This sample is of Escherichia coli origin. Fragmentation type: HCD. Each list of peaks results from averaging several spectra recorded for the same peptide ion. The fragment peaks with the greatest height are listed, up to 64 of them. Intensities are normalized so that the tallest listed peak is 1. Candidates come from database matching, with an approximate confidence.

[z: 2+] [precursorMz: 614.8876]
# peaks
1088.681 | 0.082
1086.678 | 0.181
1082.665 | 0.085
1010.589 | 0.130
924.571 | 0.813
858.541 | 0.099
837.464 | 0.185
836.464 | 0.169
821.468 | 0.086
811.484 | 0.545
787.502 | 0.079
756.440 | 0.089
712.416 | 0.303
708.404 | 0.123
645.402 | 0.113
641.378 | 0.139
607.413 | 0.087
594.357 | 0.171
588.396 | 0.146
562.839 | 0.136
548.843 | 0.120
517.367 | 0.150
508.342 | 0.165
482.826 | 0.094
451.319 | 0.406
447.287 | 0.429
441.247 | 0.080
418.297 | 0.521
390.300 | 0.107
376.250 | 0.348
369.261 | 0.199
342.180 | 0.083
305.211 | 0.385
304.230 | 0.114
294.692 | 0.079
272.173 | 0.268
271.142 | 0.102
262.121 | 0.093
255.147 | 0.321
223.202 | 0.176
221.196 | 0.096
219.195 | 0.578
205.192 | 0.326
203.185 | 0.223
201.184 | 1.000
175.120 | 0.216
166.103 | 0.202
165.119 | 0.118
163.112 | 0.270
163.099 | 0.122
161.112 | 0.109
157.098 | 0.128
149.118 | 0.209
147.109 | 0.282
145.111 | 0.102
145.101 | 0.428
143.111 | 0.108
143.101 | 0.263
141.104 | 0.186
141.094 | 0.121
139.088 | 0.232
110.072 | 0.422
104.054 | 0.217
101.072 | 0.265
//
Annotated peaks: 101.072 -> imm. Q, 175.120 -> y1, 255.147 -> y2-NH3, 271.142 -> internal-AAQ, 272.173 -> y2, 305.211 -> cleaved tag, 342.180 -> internal-AAQA, 390.300 -> a1, 418.297 -> b1, 517.367 -> b2, 641.378 -> y6, 712.416 -> y7, 787.502 -> b5, 811.484 -> y8, 858.541 -> b6
Match: (+304.21)-LVAAQAVPR
Confidence: confident, 99%
Modified residues: an iTRAQ 8-plex tag on the N-terminus
Calculated monoisotopic mass: 1227.7606 Da
Share of listed intensity explained: 25%
Cleavages seen: 7 of 8
Source protein: Protein HemX (hemX, P09127)
Protein's organism: Escherichia coli
Order not shown by the fragments: A4-Q5